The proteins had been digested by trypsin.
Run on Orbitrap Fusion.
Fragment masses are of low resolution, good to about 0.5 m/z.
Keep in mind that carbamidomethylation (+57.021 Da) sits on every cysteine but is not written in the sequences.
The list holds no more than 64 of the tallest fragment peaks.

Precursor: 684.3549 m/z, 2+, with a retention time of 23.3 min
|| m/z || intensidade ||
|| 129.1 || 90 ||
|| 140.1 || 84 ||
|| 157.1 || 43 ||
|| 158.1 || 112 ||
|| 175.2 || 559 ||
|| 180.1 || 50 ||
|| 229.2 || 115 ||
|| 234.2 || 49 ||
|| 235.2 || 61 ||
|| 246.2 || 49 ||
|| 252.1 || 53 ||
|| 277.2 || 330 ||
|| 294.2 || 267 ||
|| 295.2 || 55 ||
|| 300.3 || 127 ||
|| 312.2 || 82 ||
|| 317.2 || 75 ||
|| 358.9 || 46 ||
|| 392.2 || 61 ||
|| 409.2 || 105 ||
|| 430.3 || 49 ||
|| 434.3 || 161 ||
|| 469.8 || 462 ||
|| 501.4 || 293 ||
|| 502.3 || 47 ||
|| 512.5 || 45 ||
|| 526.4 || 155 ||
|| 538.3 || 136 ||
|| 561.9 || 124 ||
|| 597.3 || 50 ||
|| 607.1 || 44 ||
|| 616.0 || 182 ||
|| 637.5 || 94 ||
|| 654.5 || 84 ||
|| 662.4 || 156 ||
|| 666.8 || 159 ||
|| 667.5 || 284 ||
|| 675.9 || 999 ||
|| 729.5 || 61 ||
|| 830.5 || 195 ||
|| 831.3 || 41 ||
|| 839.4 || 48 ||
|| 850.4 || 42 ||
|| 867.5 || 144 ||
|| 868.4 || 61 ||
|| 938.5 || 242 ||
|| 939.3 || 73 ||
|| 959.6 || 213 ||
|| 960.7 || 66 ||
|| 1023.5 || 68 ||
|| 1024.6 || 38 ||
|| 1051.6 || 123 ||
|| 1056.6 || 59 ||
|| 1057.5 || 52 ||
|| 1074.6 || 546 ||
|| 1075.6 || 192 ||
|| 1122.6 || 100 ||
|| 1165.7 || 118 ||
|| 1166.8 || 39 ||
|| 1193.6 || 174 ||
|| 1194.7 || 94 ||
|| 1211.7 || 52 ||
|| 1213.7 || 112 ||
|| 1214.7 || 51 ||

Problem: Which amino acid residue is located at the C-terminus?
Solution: It is arginine (R).

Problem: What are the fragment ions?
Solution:
175.2: y1
246.2: y2
317.2: y3
430.3: y4
501.4: y5
729.5: y7
830.5: y8
959.6: y9
1074.6: y10
616.0: y11++
294.2: b2
409.2: b3
538.3: b4
867.5: b7
434.3: b7++
938.5: b8
469.8: b8++
1051.6: b9
526.4: b9++
1122.6: b10
561.9: b10++
1193.6: b11
597.3: b11++
157.1: y1-H2O
158.1: y1-NH3
229.2: y2-NH3
300.3: y3-NH3
1056.6: y10-H2O
1213.7: y11-NH3
277.2: b2-NH3
392.2: b3-NH3
850.4: b7-NH3
839.4: a7
1023.5: a9
1165.7: a11
502.3: y5 isotope
831.3: y8 isotope
868.4: b7 isotope
939.3: b8 isotope
960.7: y9 isotope
1075.6: y10 isotope
1194.7: b11 isotope
1214.7: y11-NH3 isotope

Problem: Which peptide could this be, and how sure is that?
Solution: HRDETVEAIAAR (99%)